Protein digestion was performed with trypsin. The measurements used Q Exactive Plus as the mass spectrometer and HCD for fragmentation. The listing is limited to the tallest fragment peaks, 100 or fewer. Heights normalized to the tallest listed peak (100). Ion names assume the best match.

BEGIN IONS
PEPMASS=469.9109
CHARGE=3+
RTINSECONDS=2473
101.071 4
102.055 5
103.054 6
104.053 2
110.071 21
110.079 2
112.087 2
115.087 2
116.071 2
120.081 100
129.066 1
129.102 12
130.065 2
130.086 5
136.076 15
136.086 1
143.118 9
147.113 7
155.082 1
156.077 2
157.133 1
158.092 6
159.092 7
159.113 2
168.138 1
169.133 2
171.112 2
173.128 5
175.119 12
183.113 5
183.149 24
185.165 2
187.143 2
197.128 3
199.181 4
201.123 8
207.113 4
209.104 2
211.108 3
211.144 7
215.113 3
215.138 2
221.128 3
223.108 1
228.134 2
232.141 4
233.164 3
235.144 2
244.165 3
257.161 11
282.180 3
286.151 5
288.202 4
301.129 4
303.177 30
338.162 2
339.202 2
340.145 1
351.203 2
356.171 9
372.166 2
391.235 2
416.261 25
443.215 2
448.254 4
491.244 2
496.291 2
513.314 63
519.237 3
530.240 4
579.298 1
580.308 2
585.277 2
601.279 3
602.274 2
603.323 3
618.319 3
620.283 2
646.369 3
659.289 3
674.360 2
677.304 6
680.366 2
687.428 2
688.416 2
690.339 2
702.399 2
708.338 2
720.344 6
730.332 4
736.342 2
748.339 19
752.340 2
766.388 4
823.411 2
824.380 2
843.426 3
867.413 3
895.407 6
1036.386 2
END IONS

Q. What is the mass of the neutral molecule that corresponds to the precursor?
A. That works out to 1406.711 Da: (m/z − 1.00728) × 3.

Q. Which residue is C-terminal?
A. The residue is arginine (R).

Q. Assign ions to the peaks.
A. {"y1": 175.119, "y2": 232.141, "y3": 303.177, "y4": 416.261, "y5": 513.314, "y5 2+": 257.161, "b3": 356.171, "b4": 519.237, "b5": 620.283, "b6": 677.304, "b7": 748.339, "b8": 895.407, "y1-NH3": 158.092, "y2-NH3": 215.113, "y3-NH3": 286.151, "y5-NH3": 496.291, "b3-H2O": 338.162, "b5-H2O": 602.274, "b6-H2O": 659.289, "b7-H2O": 730.332, "a7": 720.344, "a8": 867.413, "internal GA-CO": 101.071, "internal GA": 129.066, "internal PI-CO": 183.149, "internal AH": 209.104, "internal PI": 211.144, "internal PIA": 282.180, "internal HY": 301.129, "internal PIAG": 339.202, "internal AHY": 372.166, "H immonium": 110.071, "R-NH3 immonium": 112.087, "F immonium": 120.081, "Y immonium": 136.076}

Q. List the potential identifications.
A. FAHYTGAFPIAGR
Probability correct: 99%

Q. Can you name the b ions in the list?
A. b3, b4, b5, b6, b7 and b8.

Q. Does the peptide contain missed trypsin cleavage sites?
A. There are none.

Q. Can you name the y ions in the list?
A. y1, y2, y3, y4 and y5.

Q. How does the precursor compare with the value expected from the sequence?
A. Error +1.0 ppm vs. calculated m/z 469.9104.